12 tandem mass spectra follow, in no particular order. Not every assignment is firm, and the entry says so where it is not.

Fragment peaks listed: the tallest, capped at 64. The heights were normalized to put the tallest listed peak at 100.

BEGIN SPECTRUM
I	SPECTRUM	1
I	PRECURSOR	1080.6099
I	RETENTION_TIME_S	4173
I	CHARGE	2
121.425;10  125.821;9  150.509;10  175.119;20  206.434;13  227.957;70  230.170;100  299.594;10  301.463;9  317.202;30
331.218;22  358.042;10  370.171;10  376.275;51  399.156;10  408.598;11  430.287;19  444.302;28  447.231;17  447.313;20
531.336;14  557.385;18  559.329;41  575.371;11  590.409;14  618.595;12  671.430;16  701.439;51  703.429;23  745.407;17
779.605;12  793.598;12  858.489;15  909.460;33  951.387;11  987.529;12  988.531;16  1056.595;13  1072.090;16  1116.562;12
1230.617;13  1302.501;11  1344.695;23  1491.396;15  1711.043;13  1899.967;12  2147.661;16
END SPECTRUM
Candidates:
  [TMT6plex]-TLLNSNDENLIQQAK[TMT6plex] selected as M+1, 99%
Calculated mass: 2158.1999 Da; Share of listed intensity explained: 38%; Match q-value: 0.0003; From protein: LD30416p (l(2)05287, Q95RG7)
Marked peaks: y1 (376.275); y2 (447.313); y3 (575.371); y4 (703.429); b1 (331.218); b2 (444.302); b3 (557.385); b4 (671.430); b7 (987.529); b8 (1116.562); b9 (1230.617); y2-NH3 (430.287); cleaved tag (230.170); b7 isotope (988.531)

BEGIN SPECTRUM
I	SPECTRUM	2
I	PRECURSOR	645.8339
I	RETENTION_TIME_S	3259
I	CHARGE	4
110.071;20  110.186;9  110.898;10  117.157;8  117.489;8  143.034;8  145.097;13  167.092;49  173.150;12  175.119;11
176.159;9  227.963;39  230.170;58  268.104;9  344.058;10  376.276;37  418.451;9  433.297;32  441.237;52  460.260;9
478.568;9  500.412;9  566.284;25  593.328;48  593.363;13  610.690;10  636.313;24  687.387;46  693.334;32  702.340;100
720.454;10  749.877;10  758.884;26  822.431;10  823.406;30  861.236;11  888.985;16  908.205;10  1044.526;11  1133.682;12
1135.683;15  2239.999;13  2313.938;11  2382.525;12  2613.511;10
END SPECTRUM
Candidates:
  [TMT6plex]-TEVQH[Carbamidomethyl]YSGTNIELGTAC[Carbamidomethyl]GK[TMT6plex], 90%
Calculated mass: 2579.3055 Da; Share of listed intensity explained: 61%; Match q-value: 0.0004
Marked peaks: y1 (376.276); y2 (433.297); y3 (593.328); y6 (822.431); b2 (460.260); b4 (687.387); b5++ (441.237); b6 (1044.526); b7++ (566.284); b10++ (702.340); b11++ (758.884); b12++ (823.406); b9-H2O++ (636.313); b10-H2O++ (693.334); b11-H2O++ (749.877); imm. H (110.071); cleaved tag (230.170)

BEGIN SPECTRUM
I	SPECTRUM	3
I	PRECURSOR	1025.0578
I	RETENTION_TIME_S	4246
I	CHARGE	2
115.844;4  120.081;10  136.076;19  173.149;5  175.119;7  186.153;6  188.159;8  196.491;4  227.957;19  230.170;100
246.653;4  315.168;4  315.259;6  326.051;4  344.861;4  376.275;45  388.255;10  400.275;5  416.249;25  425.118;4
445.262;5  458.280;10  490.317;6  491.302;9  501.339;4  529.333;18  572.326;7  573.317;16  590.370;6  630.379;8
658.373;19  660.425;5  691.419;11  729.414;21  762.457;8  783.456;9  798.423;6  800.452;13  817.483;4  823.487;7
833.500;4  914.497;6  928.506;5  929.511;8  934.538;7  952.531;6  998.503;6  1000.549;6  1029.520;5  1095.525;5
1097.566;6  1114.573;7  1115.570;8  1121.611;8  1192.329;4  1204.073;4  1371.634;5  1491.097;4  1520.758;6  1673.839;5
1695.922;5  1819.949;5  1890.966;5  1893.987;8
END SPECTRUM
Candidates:
  [TMT6plex]-WIEAAQADTAATVDK[TMT6plex] selected as M+1, 99%
Calculated mass: 2047.0992 Da; Share of listed intensity explained: 54%; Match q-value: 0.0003
Marked peaks: y1 (376.275); y2 (491.302); y3 (590.370); y4 (691.419); y5 (762.457); y6 (833.500); y7 (934.538); b1 (416.249); b2 (529.333); b3 (658.373); b4 (729.414); b5 (800.452); b6 (928.506); b8 (1114.573); a1 (388.255); a2 (501.339); a3 (630.379); cleaved tag (230.170); b6 isotope (929.511); b8 isotope (1115.570)

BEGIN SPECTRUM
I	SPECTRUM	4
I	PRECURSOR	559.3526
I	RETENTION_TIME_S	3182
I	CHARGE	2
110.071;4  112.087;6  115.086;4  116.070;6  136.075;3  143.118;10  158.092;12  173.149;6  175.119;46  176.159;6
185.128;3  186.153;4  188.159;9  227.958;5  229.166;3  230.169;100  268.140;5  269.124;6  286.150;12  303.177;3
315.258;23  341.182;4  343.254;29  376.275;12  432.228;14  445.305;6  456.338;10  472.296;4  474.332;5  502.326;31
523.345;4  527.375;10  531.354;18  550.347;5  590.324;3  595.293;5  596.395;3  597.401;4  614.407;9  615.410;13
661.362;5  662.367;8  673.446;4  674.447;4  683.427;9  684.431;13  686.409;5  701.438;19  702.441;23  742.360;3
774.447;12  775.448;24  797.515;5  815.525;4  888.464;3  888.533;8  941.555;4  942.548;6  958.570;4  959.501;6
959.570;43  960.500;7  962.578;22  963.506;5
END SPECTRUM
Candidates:
  [TMT6plex]-ILASSIQR selected as M+1, 99%
Calculated mass: 1115.6865 Da; Share of listed intensity explained: 57%; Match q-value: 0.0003; From protein: Nucleolar protein 6 (Mat89Ba, Q8IH00)
Marked peaks: y1 (175.119); y2 (303.177); y5 (590.324); y6 (661.362); y7 (774.447); b1 (343.254); b2 (456.338); b3 (527.375); b4 (614.407); b5 (701.438); y1-NH3 (158.092); y2-NH3 (286.150); b4-H2O (596.395); b5-H2O (683.427); a1 (315.258); a5 (673.446); imm. R-NH3 (112.087); cleaved tag (230.169); b4-H2O isotope (597.401); b4 isotope (615.410); y6 isotope (662.367); a5 isotope (674.447); b5-H2O isotope (684.431); b5 isotope (702.441); y7 isotope (775.448)

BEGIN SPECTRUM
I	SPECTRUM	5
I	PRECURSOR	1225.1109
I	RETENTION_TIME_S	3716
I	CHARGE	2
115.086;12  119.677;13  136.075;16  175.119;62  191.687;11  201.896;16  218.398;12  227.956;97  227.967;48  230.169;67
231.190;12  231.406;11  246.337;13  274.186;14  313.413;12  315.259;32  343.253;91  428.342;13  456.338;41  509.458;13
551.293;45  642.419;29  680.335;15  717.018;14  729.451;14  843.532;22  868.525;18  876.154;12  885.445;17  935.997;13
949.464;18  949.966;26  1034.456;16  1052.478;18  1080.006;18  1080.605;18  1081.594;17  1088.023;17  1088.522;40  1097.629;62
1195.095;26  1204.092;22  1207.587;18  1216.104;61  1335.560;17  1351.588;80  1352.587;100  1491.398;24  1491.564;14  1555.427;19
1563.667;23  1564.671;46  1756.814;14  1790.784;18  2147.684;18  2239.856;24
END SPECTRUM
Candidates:
  [TMT6plex]-LIWSRPDGNENQEEYNVR selected as M+1, 99%
Calculated mass: 2447.2032 Da; Share of listed intensity explained: 61%; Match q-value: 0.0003; From protein: Terribly reduced optic lobes, isoform BD (trol, A0ACD4DAU3)
Marked peaks: y1 (175.119); y2 (274.186); y4 (551.293); y5 (680.335); y11 (1351.588); y13 (1563.667); b1 (343.253); b2 (456.338); b3 (642.419); b4 (729.451); b7 (1097.629); b14++ (949.464); b16++ (1088.023); y8-NH3 (1034.456); b5-NH3 (868.525); b7-NH3 (1080.605); a1 (315.259); a2 (428.342); prec-NH3++ (1216.104); imm. Y (136.075); cleaved tag (230.169); b14++ isotope (949.966); b16++ isotope (1088.522); y11 isotope (1352.587); y13 isotope (1564.671)

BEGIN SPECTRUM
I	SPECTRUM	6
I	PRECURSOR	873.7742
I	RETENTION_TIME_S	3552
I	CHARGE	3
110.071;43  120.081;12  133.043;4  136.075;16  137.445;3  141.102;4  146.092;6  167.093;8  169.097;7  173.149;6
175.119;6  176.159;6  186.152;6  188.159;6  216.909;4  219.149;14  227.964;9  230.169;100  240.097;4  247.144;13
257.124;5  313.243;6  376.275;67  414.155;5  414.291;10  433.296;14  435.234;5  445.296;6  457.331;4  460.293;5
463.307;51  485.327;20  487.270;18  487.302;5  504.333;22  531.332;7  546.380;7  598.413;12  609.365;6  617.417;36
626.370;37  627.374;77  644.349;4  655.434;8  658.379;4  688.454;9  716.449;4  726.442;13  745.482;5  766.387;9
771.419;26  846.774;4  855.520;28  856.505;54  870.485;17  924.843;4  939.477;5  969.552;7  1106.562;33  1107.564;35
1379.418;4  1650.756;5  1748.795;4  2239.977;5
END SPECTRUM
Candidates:
  [TMT6plex]-AADLGNVVTSC[Carbamidomethyl]GHPATAPAYPYR selected as M+2, 70%
  anything else, 30%
Marked peaks: y1 (175.119); y3 (435.234); y6 (766.387); y10 (1106.562); b3 (487.270); b6 (771.419); b7 (870.485); b8 (969.552); imm. H (110.071); imm. C(cam) (133.043); imm. Y (136.075); cleaved tag (230.169); y10 isotope (1107.564)

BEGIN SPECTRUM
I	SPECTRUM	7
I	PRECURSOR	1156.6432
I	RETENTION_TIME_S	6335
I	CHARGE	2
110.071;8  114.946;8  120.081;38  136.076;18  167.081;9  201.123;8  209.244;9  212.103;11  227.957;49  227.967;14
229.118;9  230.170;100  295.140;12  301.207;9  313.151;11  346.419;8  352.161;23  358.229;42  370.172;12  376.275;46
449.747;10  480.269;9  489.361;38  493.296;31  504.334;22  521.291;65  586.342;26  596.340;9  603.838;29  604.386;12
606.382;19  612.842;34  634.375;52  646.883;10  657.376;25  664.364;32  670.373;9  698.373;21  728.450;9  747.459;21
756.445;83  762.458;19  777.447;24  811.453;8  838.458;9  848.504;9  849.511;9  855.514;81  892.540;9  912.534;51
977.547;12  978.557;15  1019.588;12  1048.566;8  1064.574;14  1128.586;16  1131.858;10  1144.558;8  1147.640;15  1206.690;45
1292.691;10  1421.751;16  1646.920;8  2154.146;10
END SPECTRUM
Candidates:
  [TMT6plex]-AGYIITESVEQLLC[Carbamidomethyl]QK[TMT6plex] selected as M+2, 99%
Calculated mass: 2309.2707 Da; Share of listed intensity explained: 40%; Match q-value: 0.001; From protein: Methionine--tRNA ligase, cytoplasmic (MetRS, A1ZBE9)
Marked peaks: y1 (376.275); y2 (504.334); y3 (664.364); y4 (777.447); y7 (1147.640); b1 (301.207); b2 (358.229); b3 (521.291); b4 (634.375); b5 (747.459); b6 (848.504); b7 (977.547); b8 (1064.574); b10 (1292.691); b13 (1646.920); a3 (493.296); a4 (606.382); imm. Y (136.076); cleaved tag (230.170); b6 isotope (849.511); b7 isotope (978.557)

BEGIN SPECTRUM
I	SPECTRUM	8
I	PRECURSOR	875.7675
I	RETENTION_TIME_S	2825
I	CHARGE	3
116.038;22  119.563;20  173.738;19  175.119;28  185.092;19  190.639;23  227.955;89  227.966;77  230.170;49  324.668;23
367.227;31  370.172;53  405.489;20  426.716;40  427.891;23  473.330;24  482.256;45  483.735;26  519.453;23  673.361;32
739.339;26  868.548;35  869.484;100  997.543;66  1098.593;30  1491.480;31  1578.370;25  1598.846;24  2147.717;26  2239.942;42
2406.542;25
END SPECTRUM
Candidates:
  [TMT6plex]-HDPC[Carbamidomethyl]LNSSATNTTGAPVLQQQ[Deamidated]R, 35%
  [TMT6plex]-HDPC[Carbamidomethyl]LNSSATNTTGAPVLQQ[Deamidated]QR, 30%
  [TMT6plex]-HDPC[Carbamidomethyl]LNSSATNTTGAPVLQ[Deamidated]QQR, 20%
Positional isomers that this scan does not fully resolve.
From protein: Acinus, isoform A (Acn, Q9VJ12)
Marked peaks for the first candidate: y1 (175.119); y5 (673.361); y7 (869.484); y9 (997.543); y10 (1098.593); b1 (367.227); b2 (482.256); b4 (739.339); b4++ (370.172); b5++ (426.716); b6++ (483.735); cleaved tag (230.170)

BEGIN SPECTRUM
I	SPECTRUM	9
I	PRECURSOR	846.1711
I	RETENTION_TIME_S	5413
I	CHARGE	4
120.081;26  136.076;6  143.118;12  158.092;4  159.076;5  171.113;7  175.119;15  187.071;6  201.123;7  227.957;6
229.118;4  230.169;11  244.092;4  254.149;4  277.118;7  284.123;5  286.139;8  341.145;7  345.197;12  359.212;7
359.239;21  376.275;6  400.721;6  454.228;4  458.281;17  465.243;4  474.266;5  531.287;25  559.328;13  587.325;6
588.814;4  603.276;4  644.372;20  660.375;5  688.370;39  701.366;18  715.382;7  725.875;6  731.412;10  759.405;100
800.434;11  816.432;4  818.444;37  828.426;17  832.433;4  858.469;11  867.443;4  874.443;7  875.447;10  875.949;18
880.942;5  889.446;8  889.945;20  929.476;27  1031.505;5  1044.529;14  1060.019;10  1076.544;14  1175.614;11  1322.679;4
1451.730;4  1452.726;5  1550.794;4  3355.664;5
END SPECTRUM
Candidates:
  [TMT6plex]-NAHFETRTHEEEYSTTTESLVTTQALR selected as M+1, 70%
  anything else, 30%
Marked peaks: y1 (175.119); y3 (359.239); y6++ (345.197); y10++ (559.328); y12++ (660.375); b5 (828.426); b6 (929.476); b6++ (465.243); b10 (1452.726); y1-NH3 (158.092); a5 (800.434); imm. F (120.081); imm. Y (136.076); cleaved tag (230.169)

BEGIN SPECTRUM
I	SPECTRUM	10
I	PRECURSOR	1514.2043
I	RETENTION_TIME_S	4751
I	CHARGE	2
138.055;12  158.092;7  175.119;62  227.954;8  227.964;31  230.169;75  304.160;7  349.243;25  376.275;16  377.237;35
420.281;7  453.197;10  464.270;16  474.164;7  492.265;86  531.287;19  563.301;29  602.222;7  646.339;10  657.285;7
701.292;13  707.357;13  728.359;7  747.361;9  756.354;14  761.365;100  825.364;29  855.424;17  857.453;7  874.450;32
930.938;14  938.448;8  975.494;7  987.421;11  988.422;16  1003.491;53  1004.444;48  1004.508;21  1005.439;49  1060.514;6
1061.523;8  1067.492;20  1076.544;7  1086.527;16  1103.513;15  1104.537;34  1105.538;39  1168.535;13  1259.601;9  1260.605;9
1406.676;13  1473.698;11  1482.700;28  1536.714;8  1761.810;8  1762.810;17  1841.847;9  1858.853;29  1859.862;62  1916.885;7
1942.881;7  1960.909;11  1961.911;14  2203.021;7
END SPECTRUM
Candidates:
  [TMT6plex]-FDAM[Oxidation]DLETPPEEFGVVPC[Carbamidomethyl]SEQVER selected as M+1, 99%
Calculated mass: 3025.3888 Da; Share of listed intensity explained: 78%; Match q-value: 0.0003
Marked peaks: y1 (175.119); y2 (304.160); y4 (531.287); y6 (747.361); y8 (1004.444); y9 (1103.513); y11 (1259.601); y12 (1406.676); y15 (1761.810); y16 (1858.853); b1 (377.237); b2 (492.265); b3 (563.301); b5 (825.364); b6 (938.448); b7 (1067.492); b8 (1168.535); y1-NH3 (158.092); y8-NH3 (987.421); y16-NH3 (1841.847); y17-NH3 (1942.881); b4-CH4SO (646.339); b5-CH4SO (761.365); b6-CH4SO (874.450); b7-CH4SO (1003.491); b8-CH4SO (1104.537); a1 (349.243); a2 (464.270); internal-PPEE (453.197); internal-PC[Carbamidomethyl]SE (474.164); internal-PC[Carbamidomethyl]SEQ (602.222); internal-PPEEFG (657.285); internal-PC[Carbamidomethyl]SEQV (701.292); cleaved tag (230.169); y8-NH3 isotope (988.422); y8 isotope (1005.439); b8-CH4SO isotope (1105.538); y11 isotope (1260.605); y15 isotope (1762.810); y16 isotope (1859.862)

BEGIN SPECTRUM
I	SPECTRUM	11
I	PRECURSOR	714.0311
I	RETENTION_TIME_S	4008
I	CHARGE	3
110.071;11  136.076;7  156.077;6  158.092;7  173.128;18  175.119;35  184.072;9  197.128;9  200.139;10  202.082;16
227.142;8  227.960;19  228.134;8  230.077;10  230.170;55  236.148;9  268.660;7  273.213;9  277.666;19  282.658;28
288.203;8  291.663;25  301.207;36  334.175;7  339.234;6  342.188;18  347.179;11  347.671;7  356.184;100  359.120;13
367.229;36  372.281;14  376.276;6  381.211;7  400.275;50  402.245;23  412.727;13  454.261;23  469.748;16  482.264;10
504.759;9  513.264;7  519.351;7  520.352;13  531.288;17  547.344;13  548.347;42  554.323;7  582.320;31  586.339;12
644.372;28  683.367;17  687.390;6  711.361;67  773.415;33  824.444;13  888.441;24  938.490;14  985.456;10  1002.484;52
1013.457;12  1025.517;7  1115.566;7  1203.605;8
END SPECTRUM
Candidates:
  [TMT6plex]-HSQELNSINDQ[Deamidated]LENLR, 99%
Calculated mass: 2139.0759 Da; Share of listed intensity explained: 68%; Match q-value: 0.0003
Marked peaks: y1 (175.119); y2 (288.203); y3 (402.245); y4 (531.288); y5 (644.372); y6 (773.415); y7 (888.441); y8 (1002.484); y9 (1115.566); b1 (367.229); b2 (454.261); b3 (582.320); b3++ (291.663); b4 (711.361); b4++ (356.184); b5 (824.444); b5++ (412.727); b6 (938.490); b6++ (469.748); b7 (1025.517); b7++ (513.264); y1-NH3 (158.092); y8-NH3 (985.456); b3-H2O++ (282.658); b4-H2O++ (347.179); b4-NH3++ (347.671); a1 (339.234); a3 (554.323); a4 (683.367); internal-NS-H2O (184.072); internal-LN-CO (200.139); internal-NS (202.082); internal-LN (228.134); internal-ND (230.077); internal-NDQ[Deamidated] (359.120); imm. H (110.071); cleaved tag (230.170)

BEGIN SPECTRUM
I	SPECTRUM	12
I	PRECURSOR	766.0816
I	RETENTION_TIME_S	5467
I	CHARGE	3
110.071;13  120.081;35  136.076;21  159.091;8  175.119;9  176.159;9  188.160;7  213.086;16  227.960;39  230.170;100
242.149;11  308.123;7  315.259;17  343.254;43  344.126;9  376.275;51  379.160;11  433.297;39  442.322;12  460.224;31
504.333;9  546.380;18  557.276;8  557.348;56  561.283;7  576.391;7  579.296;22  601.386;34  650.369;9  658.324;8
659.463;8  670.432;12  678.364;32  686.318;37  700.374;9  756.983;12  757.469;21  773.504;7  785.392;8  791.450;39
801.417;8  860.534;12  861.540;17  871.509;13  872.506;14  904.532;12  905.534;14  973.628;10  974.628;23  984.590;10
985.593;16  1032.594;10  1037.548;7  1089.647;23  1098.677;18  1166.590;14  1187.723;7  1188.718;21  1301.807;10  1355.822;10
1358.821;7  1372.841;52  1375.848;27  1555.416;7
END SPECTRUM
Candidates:
  [TMT6plex]-DFSVLLQPDMFGNPQK[TMT6plex] selected as M+2, 98%
Calculated mass: 2293.2182 Da; Share of listed intensity explained: 32%; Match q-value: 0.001; From protein: Uncharacterized protein, isoform L (Dmel\CG11905, M9NFI4)
Marked peaks: y1 (376.275); y2 (504.333); y3 (601.386); b3 (579.296); b4 (678.364); b5 (791.450); b6 (904.532); b7 (1032.594); b3-H2O (561.283); a4 (650.369); internal-PDM (344.126); imm. F (120.081); cleaved tag (230.170); b6 isotope (905.534)

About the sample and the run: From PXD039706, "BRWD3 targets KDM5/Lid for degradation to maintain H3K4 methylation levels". Species: Drosophila melanogaster. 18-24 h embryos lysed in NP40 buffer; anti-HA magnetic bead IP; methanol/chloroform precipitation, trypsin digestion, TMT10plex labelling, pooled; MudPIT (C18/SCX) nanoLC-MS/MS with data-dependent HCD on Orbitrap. Conditions of this sample: material: embryos; time: 18-24 h after egg laying; extract: anti-HA immunoprecipitation; mixed conditions: BRWD3-HA IP and Oregon-R control IP, 3 replicates each. Proteolysis was carried out with trypsin. Data were collected with HCD fragmentation on Orbitrap Fusion.